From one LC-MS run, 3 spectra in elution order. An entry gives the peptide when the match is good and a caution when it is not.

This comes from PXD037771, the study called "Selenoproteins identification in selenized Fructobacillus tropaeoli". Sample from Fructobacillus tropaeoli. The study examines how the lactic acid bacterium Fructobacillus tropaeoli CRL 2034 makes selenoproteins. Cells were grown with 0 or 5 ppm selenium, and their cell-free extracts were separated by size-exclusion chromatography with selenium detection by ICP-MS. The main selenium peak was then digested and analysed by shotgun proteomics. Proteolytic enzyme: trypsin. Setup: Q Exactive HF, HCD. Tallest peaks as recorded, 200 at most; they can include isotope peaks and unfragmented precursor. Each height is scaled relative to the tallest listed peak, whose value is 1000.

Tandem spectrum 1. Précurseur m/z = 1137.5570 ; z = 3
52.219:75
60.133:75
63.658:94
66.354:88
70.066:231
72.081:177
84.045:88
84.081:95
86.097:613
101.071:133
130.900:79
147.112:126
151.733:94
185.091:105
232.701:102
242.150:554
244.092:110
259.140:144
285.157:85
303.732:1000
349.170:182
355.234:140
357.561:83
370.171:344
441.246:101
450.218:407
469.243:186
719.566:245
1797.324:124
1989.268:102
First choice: IQLSFNFTNSNQPSGQVIAQDTPSGSQITSDK selected as M+1
How sure: 0.55
Peak labels: immonium P = 70.07, immonium V = 72.08, immonium Q-NH3 = 84.05, immonium K-NH3 = 84.08, immonium L/I = 86.10, immonium Q = 101.07, y1 = 147.11, int(PS) = 185.09, b2 = 242.15, int(QD) = 244.09, int(GQV) = 285.16, y3 = 349.17, b3 = 355.23, int(QPSG) = 370.17, y4 = 450.22, int(PSGQV) = 469.24

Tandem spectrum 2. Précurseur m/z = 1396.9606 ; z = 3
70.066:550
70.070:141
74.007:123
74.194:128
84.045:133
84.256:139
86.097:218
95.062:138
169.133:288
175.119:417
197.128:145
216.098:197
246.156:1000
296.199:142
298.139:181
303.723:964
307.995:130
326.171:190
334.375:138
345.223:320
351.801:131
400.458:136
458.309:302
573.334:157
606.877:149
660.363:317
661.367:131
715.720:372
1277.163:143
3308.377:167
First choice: LEPVEMDDESPEAALAESQEEADN(+0.98)SQSPVSDQVSDLVAR selected as M+1
How sure: 0.25
Other candidates: LEPVEMDDESPEAALAESQEEADNSQSPVSDQVSDLVAR selected as M+2 (confidence 0.15); LEPVEMDDESPEAALAESQEEADNSQ(+0.98)SPVSDQVSDLVAR selected as M+1 (confidence 0.10); LEPVEMDDESPEAALAESQEEADNSQSPVSDQ(+0.98)VSDLVAR selected as M+1 (confidence 0.05)
Either deamidation, or the instrument picked a heavier isotope.
Peak labels for the leading candidate: immonium P = 70.07, immonium E-H2O = 84.05, immonium L/I = 86.10, int(PV-CO) = 169.13, y1 = 175.12, int(PV) = 197.13, int(SQ) = 216.10, y2 = 246.16, int(PEA) = 298.14, int(EPV) = 326.17, y3 = 345.22, y4 = 458.31, y5 = 573.33, y6 = 660.36, y6 iso1 = 661.37

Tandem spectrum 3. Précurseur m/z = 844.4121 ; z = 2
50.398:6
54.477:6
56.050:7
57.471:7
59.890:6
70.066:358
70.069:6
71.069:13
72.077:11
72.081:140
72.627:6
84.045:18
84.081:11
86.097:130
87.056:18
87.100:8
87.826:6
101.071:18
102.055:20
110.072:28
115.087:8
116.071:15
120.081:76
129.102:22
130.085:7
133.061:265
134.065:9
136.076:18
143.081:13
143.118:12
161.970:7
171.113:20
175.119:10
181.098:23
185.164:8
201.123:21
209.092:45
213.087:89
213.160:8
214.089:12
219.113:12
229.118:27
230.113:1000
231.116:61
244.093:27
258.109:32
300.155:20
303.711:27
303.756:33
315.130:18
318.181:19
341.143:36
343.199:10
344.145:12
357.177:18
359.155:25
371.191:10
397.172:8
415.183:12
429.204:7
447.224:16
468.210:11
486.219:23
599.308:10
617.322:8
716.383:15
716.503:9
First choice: AADLDLNEAVFAVEPN
How sure: 0.85
Elemental formula: C74H114N18O27
Matched intensity: 87%
Peptide ends: one end was not made by the enzyme
Peak labels: immonium P = 70.07, immonium P iso1 = 71.07, immonium V = 72.08, immonium E-H2O = 84.05, immonium L/I = 86.10, immonium N = 87.06, immonium L/I iso1 = 87.10, immonium E = 102.06, a2 = 115.09, immonium F = 120.08, y1 = 133.06, y1 iso1 = 134.07, b2 = 143.08, int(AV-CO) = 143.12, int(AV) = 171.11, int(DL-CO) = 201.12, y2-NH3 = 213.09, y2-NH3 iso1 = 214.09, int(FA) = 219.11, int(DL) = 229.12, y2 = 230.11, y2 iso1 = 231.12, int(NE) = 244.09, b3 = 258.11, int(ADL) = 300.16, int(NEA) = 315.13, int(AVF) = 318.18, y3-H2O = 341.14, a4 = 343.20, int(DLD) = 344.15, int(LNE) = 357.18, y3 = 359.16, b4 = 371.19, int(ADLD) = 415.18, int(EAVF) = 447.22, b5-H2O = 468.21, b5 = 486.22, b6 = 599.31